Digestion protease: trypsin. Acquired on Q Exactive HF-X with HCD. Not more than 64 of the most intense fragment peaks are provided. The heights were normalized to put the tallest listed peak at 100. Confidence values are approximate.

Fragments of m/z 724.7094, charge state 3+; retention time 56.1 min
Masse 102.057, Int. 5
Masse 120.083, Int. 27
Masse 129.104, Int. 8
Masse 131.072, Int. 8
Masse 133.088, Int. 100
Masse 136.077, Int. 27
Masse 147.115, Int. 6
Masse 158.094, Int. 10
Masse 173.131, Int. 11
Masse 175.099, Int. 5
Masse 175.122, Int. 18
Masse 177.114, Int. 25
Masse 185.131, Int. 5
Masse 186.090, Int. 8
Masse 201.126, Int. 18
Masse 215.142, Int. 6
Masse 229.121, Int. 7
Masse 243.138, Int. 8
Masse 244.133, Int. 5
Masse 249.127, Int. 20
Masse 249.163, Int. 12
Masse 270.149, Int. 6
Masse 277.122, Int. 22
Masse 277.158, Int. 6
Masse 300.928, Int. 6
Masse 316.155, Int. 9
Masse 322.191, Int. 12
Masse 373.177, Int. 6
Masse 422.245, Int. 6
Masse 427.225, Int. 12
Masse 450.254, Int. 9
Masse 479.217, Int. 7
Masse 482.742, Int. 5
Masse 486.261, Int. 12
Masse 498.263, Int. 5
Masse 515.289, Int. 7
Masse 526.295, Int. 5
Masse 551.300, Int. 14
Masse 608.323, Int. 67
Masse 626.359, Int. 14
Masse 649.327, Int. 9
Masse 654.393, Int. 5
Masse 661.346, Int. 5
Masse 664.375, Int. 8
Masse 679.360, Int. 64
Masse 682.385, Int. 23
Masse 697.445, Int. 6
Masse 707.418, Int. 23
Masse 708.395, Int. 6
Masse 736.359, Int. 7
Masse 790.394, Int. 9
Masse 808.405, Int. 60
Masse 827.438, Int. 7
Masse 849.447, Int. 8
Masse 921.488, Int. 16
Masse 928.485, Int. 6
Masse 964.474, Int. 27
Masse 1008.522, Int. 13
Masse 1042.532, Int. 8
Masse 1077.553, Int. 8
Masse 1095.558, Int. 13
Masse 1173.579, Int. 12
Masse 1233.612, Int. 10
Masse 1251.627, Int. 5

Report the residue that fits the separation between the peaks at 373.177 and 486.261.
They sit 113.084 apart, and that matches leucine or isoleucine (L/I) (residue mass 113.084).

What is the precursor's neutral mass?
2171.106 Da, from (m/z − 1.00728) × 3.

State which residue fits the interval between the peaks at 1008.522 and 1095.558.
gap=87.036; residue=serine (S); residue mass=87.032

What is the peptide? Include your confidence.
{"DKEIYSIDISSLEAGTQFR": "very strong"}

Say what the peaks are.
175.122,y1
322.191,y2
450.254,y3
551.300,y4
608.323,y5
679.360,y6
808.405,y7
921.488,y8
1008.522,y9
1095.558,y10
244.133,b2
373.177,b3
486.261,b4
649.327,b5
736.359,b6
849.447,b7
964.474,b8
482.742,b8(2+)
1077.553,b9
1251.627,b11
158.094,y1-NH3
661.346,y6-H2O
790.394,y7-H2O
1233.612,b11-H2O
173.131,int(SI-CO)
201.126,int(SI)
215.142,int(EI-CO)
229.121,int(ID)
243.138,int(EI)
249.163,int(IY-CO)
277.158,int(IY)
316.155,int(SID)
479.217,int(YSID)
102.057,Imm-E
120.083,Imm-F
136.077,Imm-Y
Probable second peptide in the scan: FEMNTYEIFQK, charge 2, m/z 725.35; its peaks: y1 147.115, b2 277.122, y3 422.245, y5 664.375, y6 827.438, y7 928.485, y8 1042.532, y9 1173.579